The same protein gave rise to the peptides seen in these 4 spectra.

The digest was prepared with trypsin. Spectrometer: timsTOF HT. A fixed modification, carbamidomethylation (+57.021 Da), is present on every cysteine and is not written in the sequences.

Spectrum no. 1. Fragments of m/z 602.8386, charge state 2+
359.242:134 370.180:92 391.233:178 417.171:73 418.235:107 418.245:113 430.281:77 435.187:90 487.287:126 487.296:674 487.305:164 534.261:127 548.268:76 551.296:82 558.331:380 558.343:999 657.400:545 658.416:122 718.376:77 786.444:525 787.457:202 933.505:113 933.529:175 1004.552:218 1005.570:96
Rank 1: LSAFEVAGAIAR (confidence 0.99)
Interpreted peaks: 359.242 -> y3 +IAR, 430.281 -> y4 +A, 487.296 -> y5 +G, 558.331 -> y6 +A, 657.400 -> y7 +V, 786.444 -> y8 +E, 933.505 -> y9 +F, 1004.552 -> y10 +A, 548.268 -> b5, 718.376 -> b7 +VA, 435.187 -> int(SAFE)

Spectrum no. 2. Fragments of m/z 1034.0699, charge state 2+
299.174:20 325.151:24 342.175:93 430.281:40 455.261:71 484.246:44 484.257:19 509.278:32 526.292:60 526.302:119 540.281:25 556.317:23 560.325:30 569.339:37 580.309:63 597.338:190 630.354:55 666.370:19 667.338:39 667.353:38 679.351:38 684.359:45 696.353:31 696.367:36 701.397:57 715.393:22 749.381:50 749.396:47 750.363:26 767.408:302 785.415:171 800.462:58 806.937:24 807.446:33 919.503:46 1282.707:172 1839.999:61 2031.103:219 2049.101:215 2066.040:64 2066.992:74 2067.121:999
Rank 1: NINLAASTPQGSLVAAEAIAR (confidence 0.99)
Interpreted peaks: 430.281 -> y4, 630.354 -> y6 +AE, 701.397 -> y7 +A, 800.462 -> y8 +V, 1282.707 -> y13, 806.937 -> y17^2, 1839.999 -> y19 +NL, 342.175 -> b3 +NIN, 455.261 -> b4 +L, 526.302 -> b5 +A, 597.338 -> b6 +A, 684.359 -> b7 +S, 785.415 -> b8 +T, 325.151 -> b3-NH3, 509.278 -> b5-NH3, 580.309 -> b6-NH3, 666.370 -> b7-H2O, 667.338 -> b7-NH3, 767.408 -> b8-H2O, 569.339 -> a6, 2067.121 -> p

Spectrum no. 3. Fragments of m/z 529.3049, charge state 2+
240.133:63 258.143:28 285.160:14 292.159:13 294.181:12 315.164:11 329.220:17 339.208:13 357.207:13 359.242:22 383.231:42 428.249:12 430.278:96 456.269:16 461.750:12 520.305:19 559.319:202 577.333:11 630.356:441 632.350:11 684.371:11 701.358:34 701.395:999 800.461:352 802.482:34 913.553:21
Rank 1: GSLVAAEAIAR (confidence 0.99)
Interpreted peaks: 359.242 -> y3 +IAR, 430.278 -> y4 +A, 559.319 -> y5 +E, 630.356 -> y6 +A, 701.395 -> y7 +A, 800.461 -> y8 +V, 913.553 -> y9 +L, 258.143 -> b3 +GSL, 357.207 -> b4 +V, 428.249 -> b5 +A, 684.371 -> y7-NH3, 240.133 -> b3-H2O, 339.208 -> b4-H2O, 329.220 -> a4, 520.305 -> p-H2O^2

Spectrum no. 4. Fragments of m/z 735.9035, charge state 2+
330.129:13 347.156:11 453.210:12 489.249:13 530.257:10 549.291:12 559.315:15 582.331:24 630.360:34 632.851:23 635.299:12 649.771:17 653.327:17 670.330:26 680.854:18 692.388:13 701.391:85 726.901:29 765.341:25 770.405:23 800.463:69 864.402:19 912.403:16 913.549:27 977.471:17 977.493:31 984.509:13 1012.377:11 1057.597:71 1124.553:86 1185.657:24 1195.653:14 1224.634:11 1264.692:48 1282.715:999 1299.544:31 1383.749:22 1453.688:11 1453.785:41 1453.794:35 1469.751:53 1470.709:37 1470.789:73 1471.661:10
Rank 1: STPQGSLVAAEAIAR (confidence 0.99)
Interpreted peaks: 559.315 -> y5, 630.360 -> y6 +A, 701.391 -> y7 +A, 800.463 -> y8 +V, 913.549 -> y9 +L, 1057.597 -> y11 +GS, 1185.657 -> y12 +Q, 1282.715 -> y13 +P, 1383.749 -> y14 +T, 692.388 -> y14^2, 770.405 -> b8, 1264.692 -> y13-H2O, 632.851 -> y13-H2O^2, 453.210 -> b5-H2O, 653.327 -> b7-H2O, 726.901 -> p-H2O^2, 1470.789 -> p

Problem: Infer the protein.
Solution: Baseplate protein J-like barrel domain-containing protein (A0A6M4B7M4, Pseudomonas phage).

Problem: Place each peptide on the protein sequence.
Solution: NINLAASTPQGSLVAAEAIAR (35-55), STPQGSLVAAEAIAR (41-55), GSLVAAEAIAR (45-55), LSAFEVAGAIAR (355-366).

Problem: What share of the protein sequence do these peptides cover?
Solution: 8% coverage, from 33 of 417 residues.